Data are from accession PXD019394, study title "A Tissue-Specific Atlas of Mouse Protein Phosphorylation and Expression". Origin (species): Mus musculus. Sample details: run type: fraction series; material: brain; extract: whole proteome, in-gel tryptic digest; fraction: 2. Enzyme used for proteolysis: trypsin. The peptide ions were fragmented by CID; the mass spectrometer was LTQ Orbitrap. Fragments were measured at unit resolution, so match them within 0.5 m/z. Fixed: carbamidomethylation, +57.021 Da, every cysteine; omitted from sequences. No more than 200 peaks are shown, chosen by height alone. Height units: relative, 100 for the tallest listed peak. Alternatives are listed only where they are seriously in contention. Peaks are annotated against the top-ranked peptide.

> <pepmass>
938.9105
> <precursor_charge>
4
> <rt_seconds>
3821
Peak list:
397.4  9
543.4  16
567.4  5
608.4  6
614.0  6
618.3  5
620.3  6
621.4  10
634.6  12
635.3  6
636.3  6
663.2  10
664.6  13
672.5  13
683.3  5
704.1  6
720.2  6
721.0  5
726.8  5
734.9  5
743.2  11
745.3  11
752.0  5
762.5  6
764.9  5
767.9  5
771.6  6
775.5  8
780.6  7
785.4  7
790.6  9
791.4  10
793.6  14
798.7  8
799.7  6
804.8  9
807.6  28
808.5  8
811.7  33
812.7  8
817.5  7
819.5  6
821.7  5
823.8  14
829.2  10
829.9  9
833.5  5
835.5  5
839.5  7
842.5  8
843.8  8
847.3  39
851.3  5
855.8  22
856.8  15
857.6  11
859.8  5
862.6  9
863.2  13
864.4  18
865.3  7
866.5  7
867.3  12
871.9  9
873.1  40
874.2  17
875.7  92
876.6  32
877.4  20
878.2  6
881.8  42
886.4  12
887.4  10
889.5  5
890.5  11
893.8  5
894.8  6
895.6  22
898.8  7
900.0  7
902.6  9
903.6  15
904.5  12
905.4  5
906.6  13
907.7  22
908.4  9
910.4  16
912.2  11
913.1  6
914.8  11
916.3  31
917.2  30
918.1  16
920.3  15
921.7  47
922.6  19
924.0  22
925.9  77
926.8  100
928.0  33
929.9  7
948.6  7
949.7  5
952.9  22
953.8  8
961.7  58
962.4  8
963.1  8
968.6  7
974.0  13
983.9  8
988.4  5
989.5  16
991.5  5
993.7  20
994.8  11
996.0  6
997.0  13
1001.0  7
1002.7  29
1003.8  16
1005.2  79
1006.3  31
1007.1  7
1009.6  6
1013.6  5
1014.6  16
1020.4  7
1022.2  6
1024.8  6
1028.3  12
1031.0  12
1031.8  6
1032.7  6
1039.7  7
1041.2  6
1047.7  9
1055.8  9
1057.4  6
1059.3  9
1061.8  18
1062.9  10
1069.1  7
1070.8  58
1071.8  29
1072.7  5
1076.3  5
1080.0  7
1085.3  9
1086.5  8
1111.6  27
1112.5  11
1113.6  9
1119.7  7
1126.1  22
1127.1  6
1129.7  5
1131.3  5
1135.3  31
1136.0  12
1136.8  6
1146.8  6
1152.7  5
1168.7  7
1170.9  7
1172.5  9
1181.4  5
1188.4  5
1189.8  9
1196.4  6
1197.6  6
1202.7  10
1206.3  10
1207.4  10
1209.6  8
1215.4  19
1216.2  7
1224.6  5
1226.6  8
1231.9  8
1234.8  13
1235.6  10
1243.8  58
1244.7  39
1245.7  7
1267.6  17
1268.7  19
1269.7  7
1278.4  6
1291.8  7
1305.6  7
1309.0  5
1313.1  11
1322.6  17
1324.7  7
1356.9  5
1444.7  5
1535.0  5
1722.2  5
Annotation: b14^2 at 807.6; b7 at 835.5; y14^2 at 847.3; y23^3 at 862.6; b15^2 at 873.1; y15^2 or y24-18^3 at 875.7; y24^3 at 881.8; b16^2 at 916.3; y16^2 at 925.9; y17^2 at 961.7; b18^2 at 1002.7; y18^2 at 1005.2; b19^2 at 1031.0; y19^2 at 1070.8; b9 at 1111.6; b9+i at 1112.5; y20^2 at 1135.3; y21^2 at 1215.4; y22^2 at 1243.8; b11 at 1267.6; b12 at 1324.7
Likeliest peptide: SSCHSLYLYGVGCEMSATGNTTQMSVDHDEFLR
Confidence: 0.90
PTMs: only the fixed ones
Calculated mass: 3751.6011 Da
Precursor mass error: +3.1 ppm
Intensity explained: 29%
Backbone bonds with an ion: 12 of 32
Protein: Neurofibromin (Nf1, Q04690)
Residues: 620-652
Species: Mus musculus
Neutral mass: 3751.613 Da
Stretches of unproven order: S1-Y7, L8-Y9, N20-R33